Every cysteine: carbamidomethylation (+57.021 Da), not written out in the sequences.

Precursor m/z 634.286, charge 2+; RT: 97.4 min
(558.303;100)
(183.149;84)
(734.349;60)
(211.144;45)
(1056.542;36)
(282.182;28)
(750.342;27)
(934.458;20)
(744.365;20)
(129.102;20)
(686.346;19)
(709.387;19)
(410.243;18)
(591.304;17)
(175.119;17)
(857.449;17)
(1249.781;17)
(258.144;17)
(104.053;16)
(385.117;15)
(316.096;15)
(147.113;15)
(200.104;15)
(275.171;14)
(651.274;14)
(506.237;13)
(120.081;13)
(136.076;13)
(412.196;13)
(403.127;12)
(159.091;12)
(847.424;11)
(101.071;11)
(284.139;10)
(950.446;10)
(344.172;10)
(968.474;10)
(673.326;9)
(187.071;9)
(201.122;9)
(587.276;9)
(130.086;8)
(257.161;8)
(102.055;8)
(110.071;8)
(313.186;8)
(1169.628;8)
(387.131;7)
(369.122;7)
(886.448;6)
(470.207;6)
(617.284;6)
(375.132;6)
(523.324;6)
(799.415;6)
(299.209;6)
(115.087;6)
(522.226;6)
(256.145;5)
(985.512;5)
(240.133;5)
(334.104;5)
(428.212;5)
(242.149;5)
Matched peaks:
y1 +R 175.12
y4 +AME 506.24
y6 +VE 734.35
y7 +I 847.42
y8 +S 934.46
b2 +EG 187.07
b3 +M(+15.99) 334.10
b3-H2O 316.10
b4-H2O 403.13
a1 102.06
immonium M 104.05
First choice: EGM(+15.99)SIVEAMER - 0.99
Modifications: oxidation on M3; Molecular formula: C50H86N14O20S2; Calculated mass: 1266.5584 Da; Cleavages seen: 6 of 10; Observed mass: 1266.557 Da
Probable co-eluting peptide: PLAQLADPWQK [z=2] - y1 147.11, b2 211.14, y2 275.17, b3 282.18, b5 523.32, y4 558.30, y5 673.33, b7 709.39, y6 744.37, y7 857.45, y8 985.51, y9 1056.54, y10 1169.63

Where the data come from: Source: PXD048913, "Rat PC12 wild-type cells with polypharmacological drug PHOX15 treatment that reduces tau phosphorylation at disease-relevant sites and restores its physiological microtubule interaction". The sample originates from Rattus norvegicus. Protein digestion was performed with trypsin. Instrument of acquisition: Q Exactive.